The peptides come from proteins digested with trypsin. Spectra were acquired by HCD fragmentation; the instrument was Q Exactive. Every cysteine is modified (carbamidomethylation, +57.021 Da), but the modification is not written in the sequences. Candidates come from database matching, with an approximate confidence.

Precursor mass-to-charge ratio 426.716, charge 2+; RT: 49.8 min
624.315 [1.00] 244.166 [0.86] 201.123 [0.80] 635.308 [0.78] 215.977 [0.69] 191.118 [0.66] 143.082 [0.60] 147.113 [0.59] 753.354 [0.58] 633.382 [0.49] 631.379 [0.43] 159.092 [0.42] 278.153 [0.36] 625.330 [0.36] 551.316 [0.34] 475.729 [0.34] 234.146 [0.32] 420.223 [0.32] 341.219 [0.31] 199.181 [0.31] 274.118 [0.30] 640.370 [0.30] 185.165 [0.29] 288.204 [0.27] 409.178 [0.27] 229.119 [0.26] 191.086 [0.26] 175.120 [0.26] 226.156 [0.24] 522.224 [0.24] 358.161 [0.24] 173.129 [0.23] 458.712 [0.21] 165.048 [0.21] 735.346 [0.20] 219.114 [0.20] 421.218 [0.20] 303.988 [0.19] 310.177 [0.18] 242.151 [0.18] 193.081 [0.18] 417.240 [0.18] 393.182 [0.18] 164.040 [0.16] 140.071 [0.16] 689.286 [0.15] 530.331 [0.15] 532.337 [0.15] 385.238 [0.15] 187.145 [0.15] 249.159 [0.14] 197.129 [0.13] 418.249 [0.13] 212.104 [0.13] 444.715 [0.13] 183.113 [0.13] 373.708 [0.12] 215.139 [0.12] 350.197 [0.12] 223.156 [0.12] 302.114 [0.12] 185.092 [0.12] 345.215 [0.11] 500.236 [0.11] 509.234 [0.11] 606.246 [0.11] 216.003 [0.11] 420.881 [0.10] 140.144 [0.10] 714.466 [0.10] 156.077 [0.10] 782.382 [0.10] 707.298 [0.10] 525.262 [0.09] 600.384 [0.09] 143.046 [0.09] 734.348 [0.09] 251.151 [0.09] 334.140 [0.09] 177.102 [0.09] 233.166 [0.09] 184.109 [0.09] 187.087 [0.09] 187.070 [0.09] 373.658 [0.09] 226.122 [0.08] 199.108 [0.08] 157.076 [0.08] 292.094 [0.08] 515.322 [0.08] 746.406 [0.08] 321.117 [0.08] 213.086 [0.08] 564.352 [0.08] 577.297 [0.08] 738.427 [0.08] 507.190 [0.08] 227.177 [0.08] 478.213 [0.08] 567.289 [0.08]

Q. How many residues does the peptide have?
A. Residue count: 7.

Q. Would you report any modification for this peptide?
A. Negative.

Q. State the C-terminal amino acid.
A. K (lysine).

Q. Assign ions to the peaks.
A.
* 147.113 = y1 +K
* 234.146 = y2 +S
* 420.223 = y3 +W
* 567.289 = y4 +F
* 624.315 = y5 +G
* 753.354 = y6 +E
* 229.119 = b2 +VE
* 735.346 = y6-H2O
* 201.123 = a2
* 334.140 = int. EGF
* 478.213 = int. GFWS
* 159.092 = imm W

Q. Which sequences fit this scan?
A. VEGFWSK
Assignment confidence: firm

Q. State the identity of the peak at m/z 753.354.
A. The m/z 753.354 peak is y6, meaning the last 6 residues (EGFWSK), charge 1+.

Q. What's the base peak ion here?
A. The identity of the m/z 624.315 peak is y5: the last 5 residues (GFWSK), charge 1+.